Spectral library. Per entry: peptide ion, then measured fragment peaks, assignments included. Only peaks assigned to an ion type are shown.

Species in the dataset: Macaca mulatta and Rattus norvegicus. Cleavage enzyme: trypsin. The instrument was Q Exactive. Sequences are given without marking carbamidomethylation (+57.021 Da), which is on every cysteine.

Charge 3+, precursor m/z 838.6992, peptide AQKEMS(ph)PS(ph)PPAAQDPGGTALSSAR
175.118 70 y1
183.076 38 b2-NH3
198.087 109 internal-GGT-H2O
200.102 109 b2
212.102 37 internal-PGG
216.097 85 internal-GGT
240.133 89 internal-PAA
315.130 39 internal-AQD
420.220 82 y4
457.240 103 b4
458.744 264 y10(2+)
533.301 83 y5
580.268 138 internal-PPAAQD
604.342 127 y6
657.303 77 b6-H3PO4
705.388 62 y7
748.377 158 y16(2+)
762.409 108 y8
819.431 199 y9
916.481 999 y10
921.360 68 b8-H3PO4
1031.510 155 y11
1142.536 35 y12-NH3
1159.565 120 y12
Certainty: 99%

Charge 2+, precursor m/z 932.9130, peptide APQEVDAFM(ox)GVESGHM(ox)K
129.102 207 y1-H2O
141.102 460 a2
169.097 204 b2
297.155 341 b3
355.162 761 internal-PQE
426.197 999 b4
454.228 417 internal-PQEV
488.227 132 y4
497.270 472 a5
511.260 361 y5-CH4SO
525.265 224 b5
569.255 165 internal-PQEVD
575.258 395 y5
622.282 136 b6-H2O
640.299 493 b6
704.297 231 y6
796.396 416 y8-CH4SO
860.386 484 y8
943.429 397 y9-CH4SO
1007.428 145 y9
1154.495 203 y10
1161.536 382 b11
1276.564 629 y12-CH4SO
1340.572 421 y12
1375.620 204 y13-CH4SO
Certainty: 99%

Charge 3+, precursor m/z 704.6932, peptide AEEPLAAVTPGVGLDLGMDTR
155.081 165 internal-PG
173.092 155 a2
175.119 96 y1
201.085 175 b2
276.166 999 y2
282.179 117 internal-PLA
353.215 330 internal-PLAA
539.281 120 internal-PGVGLD
579.252 582 y5
611.298 153 b6
682.336 159 b7
692.338 380 y6
807.362 541 y7
977.473 552 y9
1230.607 375 y12
Certainty: 99%